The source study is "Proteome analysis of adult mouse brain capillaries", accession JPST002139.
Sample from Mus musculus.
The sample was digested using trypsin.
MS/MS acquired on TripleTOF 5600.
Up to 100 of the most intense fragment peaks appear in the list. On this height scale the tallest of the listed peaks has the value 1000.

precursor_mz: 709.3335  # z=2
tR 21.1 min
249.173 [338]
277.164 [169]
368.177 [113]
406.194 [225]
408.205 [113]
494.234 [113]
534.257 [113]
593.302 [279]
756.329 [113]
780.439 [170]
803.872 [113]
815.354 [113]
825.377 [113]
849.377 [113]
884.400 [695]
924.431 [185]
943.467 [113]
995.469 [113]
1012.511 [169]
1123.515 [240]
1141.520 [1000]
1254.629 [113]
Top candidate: YIEQQYGQSSSK
Probability: 90%
Alternatives: none found
Calculated monoisotopic mass: 1416.6521 Da
Share of listed intensity explained: 52%
Cleavages seen: 5 of 11
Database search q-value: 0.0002
Protein match: Solute carrier organic anion transporter family member 1C1 (Slco1c1, Q9ERB5)
Observed mass: 1416.652 Da
Order not fixed by the main ion series: Y1-I2, Q5-Y6, G7-Q8, S9-K12
Assignments: y10 1141.520 | y8 884.400 | y10-H2O 1123.515 | b3 406.194 | y4 408.205 | b4 534.257 | b6 825.377